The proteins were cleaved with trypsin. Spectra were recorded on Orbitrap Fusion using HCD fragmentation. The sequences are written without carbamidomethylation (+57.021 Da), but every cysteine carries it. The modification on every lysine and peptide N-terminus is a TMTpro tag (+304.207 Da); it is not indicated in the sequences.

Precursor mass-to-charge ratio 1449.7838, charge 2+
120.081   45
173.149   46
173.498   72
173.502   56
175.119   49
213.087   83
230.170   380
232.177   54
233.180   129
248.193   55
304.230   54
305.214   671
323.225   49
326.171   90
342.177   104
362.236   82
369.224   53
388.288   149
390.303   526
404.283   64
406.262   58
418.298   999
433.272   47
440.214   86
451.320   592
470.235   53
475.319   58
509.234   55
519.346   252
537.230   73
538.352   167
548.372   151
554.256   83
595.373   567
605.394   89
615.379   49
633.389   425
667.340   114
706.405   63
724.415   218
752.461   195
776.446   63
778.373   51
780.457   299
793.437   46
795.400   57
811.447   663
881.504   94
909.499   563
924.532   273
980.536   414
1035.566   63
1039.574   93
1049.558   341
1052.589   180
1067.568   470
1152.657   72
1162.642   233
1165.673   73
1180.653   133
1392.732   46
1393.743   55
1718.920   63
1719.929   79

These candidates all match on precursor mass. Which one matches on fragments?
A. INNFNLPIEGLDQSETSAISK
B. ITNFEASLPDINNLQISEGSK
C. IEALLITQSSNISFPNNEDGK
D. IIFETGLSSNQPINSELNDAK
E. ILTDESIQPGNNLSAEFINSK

Best fit: B
Matched b and y ion counts: 4 for A, 18 for B, 2 for C, 3 for D and 3 for E.

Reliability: 0.99
Assignments: 120.081 immonium F | 213.087 int. PD | 305.214 whole tag | 326.171 int. LPD | 342.177 int. INN | 390.303 a1 | 418.298 b1 | 440.214 int. PDIN | 451.320 y1 | 470.235 int. NNLQ | 519.346 b2 | 538.352 y2 | 554.256 int. PDINN | 595.373 y3 | 605.394 a3 | 615.379 b3-H2O | 633.389 b3 | 667.340 int. PDINNL | 706.405 y4-H2O | 724.415 y4 | 752.461 a4 | 780.457 b4 | 793.437 y5-H2O | 811.447 y5 | 881.504 a5 | 909.499 b5 | 924.532 y6 | 980.536 b6 | 1035.566 y7-NH3 | 1039.574 a7 | 1049.558 b7-H2O | 1052.589 y7 | 1067.568 b7 | 1152.657 a8 | 1162.642 b8-H2O | 1165.673 y8 | 1180.653 b8 | 1392.732 b10 | 1393.743 b10 isotope | 1718.920 y13 | 1719.929 y13 isotope